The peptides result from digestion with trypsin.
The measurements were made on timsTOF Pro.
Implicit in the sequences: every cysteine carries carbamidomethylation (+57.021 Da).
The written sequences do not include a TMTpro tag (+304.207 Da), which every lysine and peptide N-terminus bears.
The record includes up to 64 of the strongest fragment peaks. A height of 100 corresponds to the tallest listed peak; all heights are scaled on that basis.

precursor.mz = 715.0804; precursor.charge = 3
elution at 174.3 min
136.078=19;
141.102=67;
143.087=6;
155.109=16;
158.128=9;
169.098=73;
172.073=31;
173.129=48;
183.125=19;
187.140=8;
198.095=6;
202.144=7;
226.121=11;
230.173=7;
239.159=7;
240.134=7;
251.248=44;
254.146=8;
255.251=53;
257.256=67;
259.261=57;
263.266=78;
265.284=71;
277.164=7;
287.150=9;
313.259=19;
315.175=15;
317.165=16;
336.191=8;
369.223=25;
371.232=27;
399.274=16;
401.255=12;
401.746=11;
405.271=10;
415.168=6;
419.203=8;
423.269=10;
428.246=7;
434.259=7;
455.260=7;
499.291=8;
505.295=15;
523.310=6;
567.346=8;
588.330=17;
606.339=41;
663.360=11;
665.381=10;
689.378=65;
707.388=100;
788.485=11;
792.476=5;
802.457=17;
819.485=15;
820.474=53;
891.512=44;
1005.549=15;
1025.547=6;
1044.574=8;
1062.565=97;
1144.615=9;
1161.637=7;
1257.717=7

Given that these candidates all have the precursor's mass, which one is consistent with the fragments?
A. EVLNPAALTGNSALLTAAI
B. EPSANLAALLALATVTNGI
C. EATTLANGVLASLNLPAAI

Choose C, EATTLANGVLASLNLPAAI. Looking at matched b and y ions, we get 1 for A, 2 for B and 10 for C.

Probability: 99%
Annotation: 240.13 [internal PAA]; 371.23 [y4]; 434.26 [b1]; 505.30 [b2]; 588.33 [b3-H2O]; 606.34 [b3]; 689.38 [b4-H2O]; 707.39 [b4]; 792.48 [a5]; 802.46 [b5-H2O]; 820.47 [b5]; 891.51 [b6]; 1005.55 [b7]; 1044.57 [b8-H2O]; 1062.57 [b8]; 1144.62 [b9-NH3]; 1161.64 [b9]; 1257.72 [b10-NH3]